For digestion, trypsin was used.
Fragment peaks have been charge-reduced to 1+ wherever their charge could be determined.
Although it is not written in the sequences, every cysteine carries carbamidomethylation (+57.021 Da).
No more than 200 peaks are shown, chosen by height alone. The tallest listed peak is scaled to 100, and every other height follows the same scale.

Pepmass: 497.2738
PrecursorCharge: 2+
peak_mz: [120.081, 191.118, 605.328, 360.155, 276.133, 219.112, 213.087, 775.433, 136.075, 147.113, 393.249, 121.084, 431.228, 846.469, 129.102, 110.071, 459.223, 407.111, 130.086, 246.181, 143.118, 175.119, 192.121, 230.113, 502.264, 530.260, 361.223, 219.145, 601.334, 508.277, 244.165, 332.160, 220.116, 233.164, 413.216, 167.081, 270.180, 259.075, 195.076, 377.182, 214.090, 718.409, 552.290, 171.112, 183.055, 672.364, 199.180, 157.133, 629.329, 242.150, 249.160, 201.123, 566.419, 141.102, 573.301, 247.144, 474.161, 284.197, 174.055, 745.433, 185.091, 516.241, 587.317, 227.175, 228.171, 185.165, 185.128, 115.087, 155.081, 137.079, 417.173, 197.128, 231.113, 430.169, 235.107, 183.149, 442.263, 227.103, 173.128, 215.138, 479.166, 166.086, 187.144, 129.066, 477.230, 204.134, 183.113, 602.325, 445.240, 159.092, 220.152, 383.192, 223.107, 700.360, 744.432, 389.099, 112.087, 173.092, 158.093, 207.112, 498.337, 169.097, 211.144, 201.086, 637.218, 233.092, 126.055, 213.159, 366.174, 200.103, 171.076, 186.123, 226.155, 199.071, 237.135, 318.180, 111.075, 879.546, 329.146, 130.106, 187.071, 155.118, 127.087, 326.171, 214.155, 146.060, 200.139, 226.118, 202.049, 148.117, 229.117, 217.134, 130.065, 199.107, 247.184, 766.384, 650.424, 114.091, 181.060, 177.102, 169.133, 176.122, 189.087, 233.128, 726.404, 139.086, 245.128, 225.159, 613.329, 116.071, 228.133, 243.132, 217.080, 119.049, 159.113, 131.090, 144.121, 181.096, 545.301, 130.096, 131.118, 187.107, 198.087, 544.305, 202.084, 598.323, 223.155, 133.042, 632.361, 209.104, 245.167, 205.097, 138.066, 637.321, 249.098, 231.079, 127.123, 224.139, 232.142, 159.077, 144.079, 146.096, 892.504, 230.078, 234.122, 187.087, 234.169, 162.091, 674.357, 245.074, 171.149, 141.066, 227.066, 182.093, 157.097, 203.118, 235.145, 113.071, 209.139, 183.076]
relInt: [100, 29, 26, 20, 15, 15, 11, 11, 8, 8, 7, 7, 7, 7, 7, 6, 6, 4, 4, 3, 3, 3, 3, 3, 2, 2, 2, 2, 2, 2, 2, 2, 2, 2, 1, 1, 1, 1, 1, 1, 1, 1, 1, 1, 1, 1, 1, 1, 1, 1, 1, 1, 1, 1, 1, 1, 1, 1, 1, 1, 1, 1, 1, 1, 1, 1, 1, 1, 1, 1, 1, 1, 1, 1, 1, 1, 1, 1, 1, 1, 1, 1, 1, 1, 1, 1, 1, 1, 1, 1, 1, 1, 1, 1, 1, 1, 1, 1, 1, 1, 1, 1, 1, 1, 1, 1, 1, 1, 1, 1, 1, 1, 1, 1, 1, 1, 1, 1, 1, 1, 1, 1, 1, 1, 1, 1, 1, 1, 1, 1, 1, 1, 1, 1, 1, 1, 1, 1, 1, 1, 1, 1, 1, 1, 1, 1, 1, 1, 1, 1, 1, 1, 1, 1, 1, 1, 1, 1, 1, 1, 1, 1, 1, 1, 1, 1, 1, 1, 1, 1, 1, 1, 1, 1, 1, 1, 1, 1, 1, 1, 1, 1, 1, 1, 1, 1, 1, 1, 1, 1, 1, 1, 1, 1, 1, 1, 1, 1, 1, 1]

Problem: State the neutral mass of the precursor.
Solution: Subtract 1.00728 from the m/z and multiply the result by 2: 992.533 Da.

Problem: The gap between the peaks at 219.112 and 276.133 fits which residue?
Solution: Peak-to-peak difference 57.021; matches glycine (G), residue mass 57.021.

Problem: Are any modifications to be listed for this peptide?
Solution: None to report.

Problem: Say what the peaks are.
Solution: 147.113 = y1; 246.181 = y2; 393.249 = y3; 508.277 = y4; 605.328 = y5; 718.409 = y6; 775.433 = y7; 846.469 = y8; 219.112 = b2; 276.133 = b3; 129.102 = y1-H2O; 130.086 = y1-NH3; 228.171 = y2-H2O; 587.317 = y5-H2O; 191.118 = a2; 129.066 = internal AG; 143.118 = internal GL-CO; 171.112 = internal GL; 183.149 = internal LP-CO; 185.091 = internal PD-CO; 211.144 = internal LP; 213.087 = internal PD; 242.150 = internal AGL; 247.144 = internal FV; 326.171 = internal LPD; 360.155 = internal PDF; 383.192 = internal GLPD; 459.223 = internal PDFV; 120.081 = imm F; 121.084 = imm F isotope; 131.090 = y1-NH3 isotope; 144.121 = internal GL-CO isotope; 148.117 = y1 isotope; 192.121 = a2 isotope; 214.090 = internal PD isotope; 220.116 = b2 isotope; 247.184 = y2 isotope

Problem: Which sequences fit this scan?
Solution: FAGLPDFVK, probability 99%

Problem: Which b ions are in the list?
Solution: b2 and b3.

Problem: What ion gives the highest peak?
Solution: m/z: 120.081 | Ion: imm F | Description: the immonium ion of phenylalanine